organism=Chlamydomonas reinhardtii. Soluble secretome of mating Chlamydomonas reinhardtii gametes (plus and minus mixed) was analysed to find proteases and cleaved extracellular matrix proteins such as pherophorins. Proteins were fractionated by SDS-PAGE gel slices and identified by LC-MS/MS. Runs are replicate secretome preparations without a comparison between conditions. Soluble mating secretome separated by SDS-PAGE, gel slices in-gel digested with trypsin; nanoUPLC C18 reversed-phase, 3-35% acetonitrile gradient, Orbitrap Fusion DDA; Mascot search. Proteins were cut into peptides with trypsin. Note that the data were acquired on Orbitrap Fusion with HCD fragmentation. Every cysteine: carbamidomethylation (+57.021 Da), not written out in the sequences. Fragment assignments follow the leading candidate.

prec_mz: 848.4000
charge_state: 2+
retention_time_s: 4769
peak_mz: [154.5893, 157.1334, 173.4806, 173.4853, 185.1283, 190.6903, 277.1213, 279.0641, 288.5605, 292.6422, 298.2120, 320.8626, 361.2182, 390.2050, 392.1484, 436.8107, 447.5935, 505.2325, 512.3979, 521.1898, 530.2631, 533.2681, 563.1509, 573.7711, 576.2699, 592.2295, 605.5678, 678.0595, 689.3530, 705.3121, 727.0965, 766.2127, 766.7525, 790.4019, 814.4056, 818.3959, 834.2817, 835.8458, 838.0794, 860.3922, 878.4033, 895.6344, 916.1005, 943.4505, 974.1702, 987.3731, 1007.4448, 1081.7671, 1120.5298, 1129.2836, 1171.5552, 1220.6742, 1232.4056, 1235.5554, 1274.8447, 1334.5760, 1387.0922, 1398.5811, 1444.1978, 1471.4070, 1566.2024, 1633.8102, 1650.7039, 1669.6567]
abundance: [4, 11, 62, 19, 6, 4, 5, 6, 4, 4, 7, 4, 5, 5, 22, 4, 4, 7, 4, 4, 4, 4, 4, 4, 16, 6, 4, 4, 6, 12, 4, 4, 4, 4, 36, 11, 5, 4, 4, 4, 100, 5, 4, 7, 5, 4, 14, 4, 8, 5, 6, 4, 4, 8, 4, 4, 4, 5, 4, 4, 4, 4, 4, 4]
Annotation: {"157.13": "a2", "185.13": "b2", "298.21": "b3", "361.22": "y3", "390.21": "ILM[Dioxidation] internal", "392.15": "LM[Dioxidation]D internal", "505.23": "ILM[Dioxidation]D internal", "521.19": "M[Dioxidation]DLE internal", "576.27": "b5", "689.35": "b6", "790.40": "a7", "814.41": "y8-CH4SO", "818.40": "b7", "860.39": "y8-H2O", "878.40": "y8", "943.45": "y9-CH4SO", "1007.44": "y9", "1120.53": "y10", "1171.56": "y11-CH4SO", "1235.56": "y11", "1398.58": "y12"}
Peptide: AILM[Dioxidation]DLEPGTM[Oxidation]DSVR, 80% or AILM[Dioxidation]DLEP[Oxidation]GTMDSVR, 10%
Source protein: Tubulin beta-1/beta-2 chain (TUBB1, P04690); Neutral mass: 1694.785 Da